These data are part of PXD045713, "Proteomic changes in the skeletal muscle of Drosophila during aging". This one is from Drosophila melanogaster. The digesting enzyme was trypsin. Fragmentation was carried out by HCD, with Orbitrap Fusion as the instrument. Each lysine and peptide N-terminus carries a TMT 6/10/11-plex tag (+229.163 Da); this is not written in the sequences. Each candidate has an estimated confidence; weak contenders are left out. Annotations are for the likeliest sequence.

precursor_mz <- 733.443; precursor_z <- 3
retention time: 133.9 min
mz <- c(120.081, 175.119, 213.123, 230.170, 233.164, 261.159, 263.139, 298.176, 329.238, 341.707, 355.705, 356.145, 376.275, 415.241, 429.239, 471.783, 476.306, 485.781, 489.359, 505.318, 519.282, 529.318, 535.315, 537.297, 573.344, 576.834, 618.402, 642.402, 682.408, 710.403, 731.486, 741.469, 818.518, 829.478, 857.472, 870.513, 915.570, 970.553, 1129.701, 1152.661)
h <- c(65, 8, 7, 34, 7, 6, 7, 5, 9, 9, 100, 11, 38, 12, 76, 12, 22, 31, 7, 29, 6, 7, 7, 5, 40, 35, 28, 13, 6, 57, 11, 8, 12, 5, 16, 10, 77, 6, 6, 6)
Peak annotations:
376.28  y1 +K
505.32  y2 +E
618.40  y3 +L
731.49  y4 +L
818.52  y5 +S
915.57  y6 +P
1129.70  y8 +TL
573.34  b3 +LTE
710.40  b4 +H
355.71  b4^2
857.47  b5 +F
429.24  b5^2
970.55  b6 +I
485.78  b6^2
535.32  b7^2 +V
1152.66  b8-18
576.83  b8-18^2
682.41  a4
829.48  a5
233.16  internal-FI-28
261.16  internal-FI
298.18  internal-LPS
120.08  imm. F
230.17  cleaved tag
Candidates, best first:
#1 LTEHFIVTLPSLLEK 99%
Mods: only the fixed ones
Monoisotopic mass: 2197.3128 Da
Cleavages seen: 11 of 14
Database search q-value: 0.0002
Stretches of unproven order: L1-E3, T8-L9